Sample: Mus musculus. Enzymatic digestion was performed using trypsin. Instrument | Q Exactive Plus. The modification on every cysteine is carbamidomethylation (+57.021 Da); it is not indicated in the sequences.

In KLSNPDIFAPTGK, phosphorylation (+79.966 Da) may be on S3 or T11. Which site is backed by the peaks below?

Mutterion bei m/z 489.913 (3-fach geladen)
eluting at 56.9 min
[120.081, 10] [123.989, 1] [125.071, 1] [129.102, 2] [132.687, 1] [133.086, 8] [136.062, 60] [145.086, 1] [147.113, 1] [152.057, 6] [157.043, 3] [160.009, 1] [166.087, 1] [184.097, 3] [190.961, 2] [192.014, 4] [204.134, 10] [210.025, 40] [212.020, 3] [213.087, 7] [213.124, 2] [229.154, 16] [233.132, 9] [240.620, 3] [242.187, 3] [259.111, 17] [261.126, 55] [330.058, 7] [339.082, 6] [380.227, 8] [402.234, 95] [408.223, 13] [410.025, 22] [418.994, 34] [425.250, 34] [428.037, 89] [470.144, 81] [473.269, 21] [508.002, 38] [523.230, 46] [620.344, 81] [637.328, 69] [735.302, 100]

Fits S3, not T11: y4 at 402.234, y6 at 620.344 and b6 at 735.302. The modification sits at S3, so the peptide is KLS(+79.97)NPDIFAPTGK.

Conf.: firm
Explained peaks:
  120.08 immonium F
  129.10 y1-H2O
  147.11 y1
  204.13 y2
  213.09 int PD
  242.19 b2
  402.23 y4
  425.25 b4-H3PO4
  473.27 y5
  523.23 b4
  620.34 y6
  637.33 b6-H3PO4
  735.30 b6